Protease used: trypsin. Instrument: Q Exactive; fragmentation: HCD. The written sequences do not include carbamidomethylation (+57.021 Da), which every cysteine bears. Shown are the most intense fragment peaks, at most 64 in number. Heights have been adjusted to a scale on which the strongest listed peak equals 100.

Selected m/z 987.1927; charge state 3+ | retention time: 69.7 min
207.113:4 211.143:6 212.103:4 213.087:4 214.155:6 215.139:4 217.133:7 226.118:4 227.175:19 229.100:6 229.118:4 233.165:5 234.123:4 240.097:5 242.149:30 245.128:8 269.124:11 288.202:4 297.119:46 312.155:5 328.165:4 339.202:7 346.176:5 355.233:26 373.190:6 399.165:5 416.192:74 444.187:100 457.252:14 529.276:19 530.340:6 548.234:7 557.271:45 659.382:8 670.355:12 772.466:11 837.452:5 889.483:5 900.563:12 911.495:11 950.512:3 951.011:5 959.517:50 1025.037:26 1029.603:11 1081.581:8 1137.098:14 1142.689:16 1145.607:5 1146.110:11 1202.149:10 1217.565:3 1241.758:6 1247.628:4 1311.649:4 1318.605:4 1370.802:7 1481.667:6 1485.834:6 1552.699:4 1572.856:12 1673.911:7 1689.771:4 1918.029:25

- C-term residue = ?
  Arginine [R].

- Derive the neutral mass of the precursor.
  That works out to 2958.556 Da: (m/z − 1.00728) × 3.

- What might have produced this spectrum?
  1) [-17.0265]-QAGGFIIQLMPFTSDEVIEKLENKIR (prob. 99%)

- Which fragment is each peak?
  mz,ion
288.202,y2
530.340,y4
659.382,y5
772.466,y6
900.563,y7
1029.603,y8
1142.689,y9
1241.758,y10
1370.802,y11
1485.834,y12
1572.856,y13
1673.911,y14
837.452,y14++
1918.029,y16
959.517,y16++
1025.037,y17++
1081.581,y18++
1145.607,y19++
1202.149,y20++
240.097,b3
297.119,b4
444.187,b5
557.271,b6
670.355,b7
911.495,b9
950.512,y16-H2O++
951.011,y16-NH3++
1137.098,y19-NH3++
212.103,a3
269.124,a4
416.192,a5
529.276,a6
214.155,internal IQ-CO
217.133,internal PF-CO
227.175,internal II
229.100,internal MP
229.118,internal EV
242.149,internal IQ
245.128,internal PF
328.165,internal PFT-H2O
346.176,internal PFT
355.233,internal IIQ
373.190,internal QLM
548.234,internal PFTSD
1146.110,y19++ isotope

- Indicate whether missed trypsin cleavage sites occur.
  After K20 and K24; 2 in total.